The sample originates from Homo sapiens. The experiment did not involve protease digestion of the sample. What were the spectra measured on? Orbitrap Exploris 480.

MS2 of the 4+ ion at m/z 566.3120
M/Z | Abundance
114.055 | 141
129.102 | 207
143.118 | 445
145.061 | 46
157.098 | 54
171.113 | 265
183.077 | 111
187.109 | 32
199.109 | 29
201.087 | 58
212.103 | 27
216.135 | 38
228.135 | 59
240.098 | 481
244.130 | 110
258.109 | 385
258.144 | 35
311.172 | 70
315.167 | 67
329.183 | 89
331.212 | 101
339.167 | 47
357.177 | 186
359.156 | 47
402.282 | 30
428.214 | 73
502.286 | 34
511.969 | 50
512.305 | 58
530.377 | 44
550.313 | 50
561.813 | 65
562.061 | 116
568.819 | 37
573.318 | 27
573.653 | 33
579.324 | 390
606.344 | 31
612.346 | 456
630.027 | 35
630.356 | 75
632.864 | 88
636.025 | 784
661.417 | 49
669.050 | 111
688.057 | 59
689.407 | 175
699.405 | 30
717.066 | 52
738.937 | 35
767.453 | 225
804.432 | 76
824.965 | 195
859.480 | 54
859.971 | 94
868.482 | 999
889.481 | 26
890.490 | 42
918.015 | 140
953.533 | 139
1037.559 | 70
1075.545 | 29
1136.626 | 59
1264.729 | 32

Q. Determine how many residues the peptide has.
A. Length: 21 residues.

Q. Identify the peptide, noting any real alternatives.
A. (ac)-ASGVAVSDGVIKVFNDMKVRK (prob. 99%)

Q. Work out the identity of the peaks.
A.
114.055,b1
129.102,y1-H2O
143.118,internal-VA-CO
145.061,internal-SG
157.098,internal-GV
171.113,internal-VA
183.077,b2-H2O
187.109,internal-VS
201.087,b2
228.135,internal-GVA
240.098,b3-H2O
244.130,internal-SGV
258.109,b3
258.144,internal-AVS
315.167,internal-SGVA
329.183,a4
331.212,y5(2+)
339.167,b4-H2O
357.177,b4
359.156,internal-VSDG
402.282,y3
428.214,b5
511.969,y13(3+)
512.305,y13(3+) 13C
530.377,y4
550.313,y14(3+)
561.813,parent-H2O(4+)
562.061,parent-NH3(4+)
568.819,y9(2+)
579.324,y15(3+)
612.346,y16(3+)
632.864,y10(2+)
636.025,y17(3+)
661.417,y5
669.050,y18(3+)
688.057,y19(3+)
689.407,y11(2+)
717.066,y20(3+)
738.937,y12(2+)
767.453,y13(2+)
824.965,y14(2+)
859.480,y15-H2O(2+)
859.971,y15-NH3(2+)
868.482,y15(2+)
890.490,y7
918.015,y16(2+)
953.533,y17(2+)
1037.559,y8
1136.626,y9
1264.729,y10

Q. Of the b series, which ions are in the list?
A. b1, b2, b3, b4 and b5.

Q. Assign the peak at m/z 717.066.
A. The annotation at m/z 717.066 is y20(3+), which stands for the last 20 residues (SGVAVSDGVIKVFNDMKVRK), charge 3+.